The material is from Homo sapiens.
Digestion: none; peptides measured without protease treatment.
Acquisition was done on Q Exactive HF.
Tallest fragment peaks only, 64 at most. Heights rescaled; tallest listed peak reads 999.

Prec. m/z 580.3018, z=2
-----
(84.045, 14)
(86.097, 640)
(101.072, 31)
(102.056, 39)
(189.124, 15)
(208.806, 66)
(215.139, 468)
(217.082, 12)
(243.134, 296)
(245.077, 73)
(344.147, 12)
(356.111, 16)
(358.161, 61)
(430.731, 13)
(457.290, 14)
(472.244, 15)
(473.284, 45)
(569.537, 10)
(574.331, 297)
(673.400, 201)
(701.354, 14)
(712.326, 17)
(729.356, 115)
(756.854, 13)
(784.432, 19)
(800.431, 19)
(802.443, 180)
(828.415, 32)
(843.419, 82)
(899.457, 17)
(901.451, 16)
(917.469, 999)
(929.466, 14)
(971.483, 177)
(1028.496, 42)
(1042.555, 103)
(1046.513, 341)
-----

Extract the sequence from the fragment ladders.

The precursor is at m/z 580.3018, its charge is 2+, and its neutral mass is 1158.589 Da.

The y ions, taken from the C-terminus, build up from water plus a proton (19.018):
y2 189.124: +170.106 = a gap that may be A + V, or G + L/I (this step gives no order)
y4 473.284: +284.160 = a gap that may be Q + R (this step gives no order)
y5 574.331: +101.047 = T
y6 673.400: +99.069 = V
y7 802.443: +129.043 = E
y8 917.469: +115.026 = D
y9 1046.513: +129.044 = E
The gap from the last y ion to the whole peptide (MH+) is 113.08, which corresponds to L/I

b ladder, read from the N-terminal end, beginning with a proton (1.007):
b2 243.134: +242.127 = a gap that may be E + L/I, or K + N (this step gives no order)
b3 358.161: +115.027 = D
b? 843.419: +485.258 = an open gap
b? 971.483: +128.064 = Q
From the last b ion up to MH+ less water: 170.10 = a gap that may be A + V, or G + L/I (this step gives no order)

From b 843.419, y 473.284 and the neutral mass: 156.10 = R

The steps fix LEDEVTRQ[170.106 Da], where a mass stands for residues that they leave open. Leu and Ile weigh the same, so both are written L.

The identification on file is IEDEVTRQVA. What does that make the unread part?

Gap 170.106 -> VA (170.106)
Whole peptide: calculated 1158.588 Da, measured 1158.589.

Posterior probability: 99%
Fragment assignments:
84.045 → imm. E-H2O
86.097 → imm. L/I
101.072 → imm. Q
102.056 → imm. E
189.124 → y2
215.139 → a2
217.082 → internal-ED-CO
243.134 → b2
245.077 → internal-ED
344.147 → internal-DEV
358.161 → b3
473.284 → y4
574.331 → y5
673.400 → y6
784.432 → y7-H2O
802.443 → y7
843.419 → b7
899.457 → y8-H2O
917.469 → y8
971.483 → b8
1028.496 → y9-H2O
1046.513 → y9